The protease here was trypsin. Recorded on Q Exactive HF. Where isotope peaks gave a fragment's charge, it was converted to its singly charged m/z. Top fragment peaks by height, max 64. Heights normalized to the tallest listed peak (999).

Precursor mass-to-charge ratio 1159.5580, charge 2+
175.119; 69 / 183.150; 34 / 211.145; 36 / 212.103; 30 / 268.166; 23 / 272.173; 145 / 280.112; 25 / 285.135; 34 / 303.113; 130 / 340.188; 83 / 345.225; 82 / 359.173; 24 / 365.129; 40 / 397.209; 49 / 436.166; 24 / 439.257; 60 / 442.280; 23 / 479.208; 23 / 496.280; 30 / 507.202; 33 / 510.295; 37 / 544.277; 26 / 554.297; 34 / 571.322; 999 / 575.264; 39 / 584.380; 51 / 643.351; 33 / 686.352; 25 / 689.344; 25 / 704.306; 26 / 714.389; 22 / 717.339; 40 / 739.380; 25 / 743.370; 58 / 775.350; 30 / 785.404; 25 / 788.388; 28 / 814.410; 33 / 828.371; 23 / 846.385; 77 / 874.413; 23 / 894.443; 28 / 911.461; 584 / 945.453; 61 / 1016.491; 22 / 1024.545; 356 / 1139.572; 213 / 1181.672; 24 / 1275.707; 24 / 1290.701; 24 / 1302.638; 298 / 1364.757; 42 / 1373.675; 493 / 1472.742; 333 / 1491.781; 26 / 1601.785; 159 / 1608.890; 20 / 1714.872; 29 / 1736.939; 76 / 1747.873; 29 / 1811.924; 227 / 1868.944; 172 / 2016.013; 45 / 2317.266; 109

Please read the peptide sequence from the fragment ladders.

The precursor ion at m/z 1159.5580 carries charge 2+, so its neutral mass is 2317.101 Da.

y ions read from the C-terminal end; the starting point is water plus a proton (19.018):
y1 175.119: +156.101 = R
y3 345.225: +170.106 = maybe A + V, or G + L/I; order not shown
y5 571.322: +226.097 = maybe E + P; order not shown
y6 686.352: +115.030 = D
y7 743.370: +57.018 = G
y8 814.410: +71.040 = A
y9 911.461: +97.051 = P
y10 1024.545: +113.084 = L/I
y11 1139.572: +115.027 = D
y12 1302.638: +163.066 = Y
y13 1373.675: +71.037 = A
y14 1472.742: +99.067 = V
y15 1601.785: +129.043 = E
y16 1714.872: +113.087 = L/I
y17 1811.924: +97.052 = P
y18 1868.944: +57.020 = G
y19 2016.013: +147.069 = F
Last y -> MH+ (whole peptide): 302.10 = residues left unassigned

In the b series, reading runs from the N-terminus and begins at a proton (1.007):
b ion 303.113: +302.106 = residues left unassigned
b ion 507.202: +204.089 = maybe F + G; order not shown
b ion 717.339: +210.137 = maybe L/I + P; order not shown
b ion 846.385: +129.046 = E
b ion 945.453: +99.068 = V
b ion 1016.491: +71.038 = A

Partial sequence: {302.106}FGPLEVAYDLPAGD{226.097}{170.106}R. Read L as L or I.

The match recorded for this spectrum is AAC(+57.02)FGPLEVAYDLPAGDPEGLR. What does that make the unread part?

302.106: AAC(+57.02), 302.105 by calculation
226.097: PE, 226.095 by calculation
170.106: GL, 170.106 by calculation
Peptide mass: 2317.105 Da (calculated).

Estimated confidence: 99%
Fragment ions: 175.119 = y1; 183.150 = int(PL-CO); 211.145 = int(PL); 268.166 = int(GPL); 303.113 = b3; 340.188 = int(PLE); 345.225 = y3; 365.129 = int(C(+57.02)FG); 397.209 = int(GPLE); 436.166 = int(AC(+57.02)FG); 439.257 = int(PLEV); 479.208 = a5; 507.202 = b5; 510.295 = int(PLEVA); 554.297 = y5-NH3; 571.322 = y5; 686.352 = y6; 689.344 = a7; 717.339 = b7; 743.370 = y7; 814.410 = y8; 828.371 = b8-H2O; 846.385 = b8; 894.443 = y9-NH3; 911.461 = y9; 945.453 = b9; 1016.491 = b10; 1024.545 = y10; 1139.572 = y11; 1302.638 = y12; 1373.675 = y13; 1472.742 = y14; 1601.785 = y15; 1714.872 = y16; 1811.924 = y17; 1868.944 = y18; 2016.013 = y19